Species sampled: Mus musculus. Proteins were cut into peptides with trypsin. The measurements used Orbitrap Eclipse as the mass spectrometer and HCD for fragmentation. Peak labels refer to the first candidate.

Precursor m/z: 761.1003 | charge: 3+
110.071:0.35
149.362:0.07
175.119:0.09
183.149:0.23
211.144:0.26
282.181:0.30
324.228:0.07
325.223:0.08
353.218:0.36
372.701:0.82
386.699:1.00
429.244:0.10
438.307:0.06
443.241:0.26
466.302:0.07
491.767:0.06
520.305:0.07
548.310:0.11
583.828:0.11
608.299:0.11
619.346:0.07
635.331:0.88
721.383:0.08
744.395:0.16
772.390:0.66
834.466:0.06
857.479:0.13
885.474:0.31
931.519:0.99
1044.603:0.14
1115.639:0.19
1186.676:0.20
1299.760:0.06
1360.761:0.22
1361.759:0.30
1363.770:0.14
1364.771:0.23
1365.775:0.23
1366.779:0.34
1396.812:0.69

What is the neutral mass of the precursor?
2280.279 Da, where the mass equals 3 times (m/z − 1.00728).

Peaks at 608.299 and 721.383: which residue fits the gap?
Subtraction gives 113.084, which matches the residue mass of leucine or isoleucine (L/I) (113.084).

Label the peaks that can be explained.
y1 +R at 175.12 | y6 at 608.30 | y7 +L at 721.38 | y8 +L at 834.47 | y9 +P at 931.52 | y10 +L at 1044.60 | y11 +A at 1115.64 | y12 +A at 1186.68 | y13 +L at 1299.76 | y14 +P at 1396.81 | b2 +(+304.21)-SQ at 520.31 | b3 +D at 635.33 | b4 +H at 772.39 | b4^2 at 386.70 | b5 +I at 885.47 | b5^2 at 443.24 | b6^2 +P at 491.77 | b7^2 +L at 548.31 | b8^2 +A at 583.83 | b9^2 +A at 619.35 | a4 at 744.40 | a5 at 857.48 | int IP-CO at 183.15 | int IP at 211.14 | int PLA at 282.18 | int IPL at 324.23 | int PLAA at 353.22 | int PLAAL at 466.30 | imm. H at 110.07

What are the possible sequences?
(+304.21)-SQDHIPLAALPLLATSSSR
Match probability: 99%

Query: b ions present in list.
b2, b3, b4, b5, b6, b7, b8 and b9.

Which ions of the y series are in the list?
y1, y6, y7, y8, y9, y10, y11, y12, y13 and y14.